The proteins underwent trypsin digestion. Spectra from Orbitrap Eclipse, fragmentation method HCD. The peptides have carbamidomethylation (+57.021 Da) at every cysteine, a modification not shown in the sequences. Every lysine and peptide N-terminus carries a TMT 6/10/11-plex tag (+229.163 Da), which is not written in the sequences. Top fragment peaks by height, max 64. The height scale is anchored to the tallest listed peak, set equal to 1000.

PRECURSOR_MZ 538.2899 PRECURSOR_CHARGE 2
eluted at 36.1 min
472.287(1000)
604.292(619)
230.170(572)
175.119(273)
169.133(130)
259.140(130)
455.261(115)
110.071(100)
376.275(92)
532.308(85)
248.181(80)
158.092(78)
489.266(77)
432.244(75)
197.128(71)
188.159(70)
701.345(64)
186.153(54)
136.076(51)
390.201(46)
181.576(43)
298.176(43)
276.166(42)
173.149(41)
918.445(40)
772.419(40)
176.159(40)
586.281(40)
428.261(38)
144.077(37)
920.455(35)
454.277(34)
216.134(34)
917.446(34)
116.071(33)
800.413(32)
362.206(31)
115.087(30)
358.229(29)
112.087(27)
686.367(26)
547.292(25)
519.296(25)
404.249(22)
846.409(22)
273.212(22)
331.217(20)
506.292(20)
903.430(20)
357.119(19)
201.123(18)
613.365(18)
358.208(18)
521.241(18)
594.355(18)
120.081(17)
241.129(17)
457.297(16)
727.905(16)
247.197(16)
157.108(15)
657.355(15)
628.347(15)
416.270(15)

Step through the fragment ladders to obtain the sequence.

The neutral mass is 1074.565 Da for the 2+ precursor at m/z 538.2899.

Take water plus a proton (19.018) as the start and read the y series from the C-terminus:
y1 175.119: +156.101 = R
y2 276.166: +101.047 = T
y4 472.287: +196.121 = a gap (could be P + V, in either order)
Last y ion to MH+: 603.29 = a gap that this step does not resolve

b series, reading in from the N-terminus, initial value a proton (1.007):
b ion 432.244: +431.237 = a gap (could be A + M, or D + S, after taking off the terminal +229.16, in either order)
b ion 489.266: +57.022 = G
b ion 604.292: +115.026 = D
b ion 701.345: +97.053 = P
b ion 800.413: +99.068 = V
From: last b ion; to: whole peptide (MH+ - H2O); difference: 257.15 = a gap (could be R + T, in either order)

Together the steps give [431.237 Da]GDPVTR, with each open stretch written as its mass.

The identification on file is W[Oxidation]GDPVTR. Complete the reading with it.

431.237: [TMT6plex]-W[Oxidation], 431.237 by calculation
Calculated mass 1074.566 Da; observed 1074.565 Da.

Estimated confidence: fairly confident
Fragment assignments:
mz,ion
175.119,y1 +R
276.166,y2 +T
472.287,y4 +PV
432.244,b1 +W[Oxidation]
489.266,b2 +G
604.292,b3 +D
701.345,b4 +P
800.413,b5 +V
157.108,y1-18
158.092,y1-17
259.140,y2-17
358.208,y3-17
454.277,y4-18
455.261,y4-17
586.281,b3-18
404.249,a1
772.419,a5
169.133,internal PV-28
197.128,internal PV
201.123,internal VT
298.176,internal PVT
112.087,R-17 immonium
230.170,cleaved tag